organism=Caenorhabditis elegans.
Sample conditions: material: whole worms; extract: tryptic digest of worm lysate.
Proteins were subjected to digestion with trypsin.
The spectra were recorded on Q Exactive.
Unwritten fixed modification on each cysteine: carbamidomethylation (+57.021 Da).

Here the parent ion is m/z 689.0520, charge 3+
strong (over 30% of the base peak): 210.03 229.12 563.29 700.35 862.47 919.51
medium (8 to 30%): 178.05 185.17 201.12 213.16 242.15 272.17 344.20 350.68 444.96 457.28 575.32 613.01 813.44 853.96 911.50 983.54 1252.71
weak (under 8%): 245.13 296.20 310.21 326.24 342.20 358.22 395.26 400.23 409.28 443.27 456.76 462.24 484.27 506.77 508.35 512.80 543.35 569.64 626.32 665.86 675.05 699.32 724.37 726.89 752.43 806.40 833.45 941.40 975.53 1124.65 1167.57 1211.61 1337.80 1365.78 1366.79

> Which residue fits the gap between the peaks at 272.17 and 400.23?
The spacing of 128.06 matches glutamine (Q), whose residue mass is 128.06.

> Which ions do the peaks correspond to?
272.17 y2 +PR, 400.23 y3 +Q, 563.29 y4 +Y, 700.35 y5 +H, 350.68 y5(2+), 813.44 y6 +I, 506.77 y8(2+) +AQ, 862.47 y14(2+), 575.32 y14(3+), 613.01 y15(3+) +L, 983.54 y16(2+) +E, 229.12 b2 +VE, 342.20 b3 +L, 1124.65 b10, 1252.71 b11 +Q, 1365.78 b12 +I, 833.45 b14(2+) +HY, 853.96 y14-NH3(2+), 201.12 a2, 242.15 int(QI), 1366.79 b12 13C

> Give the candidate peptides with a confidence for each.
VELPFRLPTAQIHYQPR
P(correct): 0.99